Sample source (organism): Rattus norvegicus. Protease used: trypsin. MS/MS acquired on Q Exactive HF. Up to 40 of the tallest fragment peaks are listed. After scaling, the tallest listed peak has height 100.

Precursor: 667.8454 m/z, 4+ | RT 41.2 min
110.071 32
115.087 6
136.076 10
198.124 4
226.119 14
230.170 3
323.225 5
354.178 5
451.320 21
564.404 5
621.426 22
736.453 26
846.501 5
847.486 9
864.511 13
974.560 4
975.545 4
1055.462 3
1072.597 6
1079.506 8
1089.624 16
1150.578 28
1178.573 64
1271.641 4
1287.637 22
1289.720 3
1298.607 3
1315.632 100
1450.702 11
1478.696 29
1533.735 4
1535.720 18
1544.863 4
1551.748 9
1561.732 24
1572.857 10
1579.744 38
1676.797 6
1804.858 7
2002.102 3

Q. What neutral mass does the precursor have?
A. Taking the proton mass 1.00728 off the m/z and then multiplying by 4 gives 2667.352 Da.

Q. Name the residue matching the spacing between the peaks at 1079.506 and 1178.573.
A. That is a gap of 99.067, so it matches valine (V) (residue mass 99.068).

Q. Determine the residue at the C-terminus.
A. That is lysine (K).

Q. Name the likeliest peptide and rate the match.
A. (tmtpro)-C(cam)RPC(cam)GSGVHYTPQQN(deam)GLK(tmtpro)
Estimated confidence: confident

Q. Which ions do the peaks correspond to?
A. 451.320 y1, 564.404 y2, 621.426 y3, 736.453 y4, 864.511 y5, 1089.624 y7, 1079.506 b7, 1178.573 b8, 1315.632 b9, 1478.696 b10, 1579.744 b11, 1676.797 b12, 1804.858 b13, 847.486 y5-NH3, 975.545 y6-NH3, 1072.597 y7-NH3, 1298.607 b9-NH3, 1561.732 b11-H2O, 1150.578 a8, 1287.637 a9, 1450.702 a10, 1551.748 a11, 198.124 internal PQ-CO, 226.119 internal PQ, 354.178 internal PQQ, 110.071 imm H, 136.076 imm Y